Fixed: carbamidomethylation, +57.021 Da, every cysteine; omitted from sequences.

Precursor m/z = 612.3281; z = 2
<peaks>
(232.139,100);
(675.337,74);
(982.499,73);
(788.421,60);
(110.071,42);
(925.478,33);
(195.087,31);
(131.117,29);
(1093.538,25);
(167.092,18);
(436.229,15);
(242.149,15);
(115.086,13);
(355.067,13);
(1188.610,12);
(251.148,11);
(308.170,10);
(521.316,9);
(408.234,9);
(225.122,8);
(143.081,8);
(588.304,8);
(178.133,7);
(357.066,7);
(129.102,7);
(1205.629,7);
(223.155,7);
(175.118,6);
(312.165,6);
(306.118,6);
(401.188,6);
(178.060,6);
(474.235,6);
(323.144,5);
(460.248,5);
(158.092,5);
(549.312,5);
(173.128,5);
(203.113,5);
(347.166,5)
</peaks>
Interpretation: LQGHLSQIDGR
Chance of being right: 0.99
Precursor mass error: -0.2 ppm
Intensity explained: 80%
Backbone bonds with an ion: 9 of 10
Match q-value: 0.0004
Assignments:
<peaks>
(232.139,100) y2;
(675.337,74) y6;
(982.499,73) y9;
(788.421,60) y7;
(110.071,42) imm H;
(925.478,33) y8;
(195.087,31) internal GH;
(131.117,29) unknown;
(1093.538,25) y10-NH3;
(167.092,18) internal GH-CO;
(436.229,15) b4;
(242.149,15) b2;
(115.086,13) unknown;
(355.067,13) unknown;
(1188.610,12) unknown;
(251.148,11) internal HL;
(308.170,10) internal GHL;
(521.316,9) a5;
(408.234,9) a4;
(225.122,8) b2-NH3;
(143.081,8) unknown;
(588.304,8) y5;
(178.133,7) unknown;
(357.066,7) unknown;
(129.102,7) unknown;
(1205.629,7) unknown;
(223.155,7) internal HL-CO;
(175.118,6) y1;
(312.165,6) unknown;
(306.118,6) unknown;
(401.188,6) unknown;
(178.060,6) unknown;
(474.235,6) unknown;
(323.144,5) internal QGH;
(460.248,5) y4;
(158.092,5) y1-NH3;
(549.312,5) b5;
(173.128,5) unknown;
(203.113,5) unknown;
(347.166,5) y3
</peaks>

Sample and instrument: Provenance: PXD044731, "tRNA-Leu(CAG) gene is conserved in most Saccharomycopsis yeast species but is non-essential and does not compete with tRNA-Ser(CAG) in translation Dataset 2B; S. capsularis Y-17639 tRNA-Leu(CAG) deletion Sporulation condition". Sampled organism(s): Saccharomycopsis capsularis. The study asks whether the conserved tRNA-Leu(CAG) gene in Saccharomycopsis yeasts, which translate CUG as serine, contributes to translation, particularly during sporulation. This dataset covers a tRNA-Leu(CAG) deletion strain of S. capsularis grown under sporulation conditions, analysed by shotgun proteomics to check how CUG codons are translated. Sample conditions: strain: NRRL Y-17639; genotype: tRNA-Leu(CAG) deletion; material: cells; treatment: sporulation condition; medium: YM agar; time: 24 days at 25 °C. Proteolytic enzyme: trypsin. Run on Q Exactive. The peak lists were processed by MaxQuant, which moves fragments of known charge to their 1+ m/z.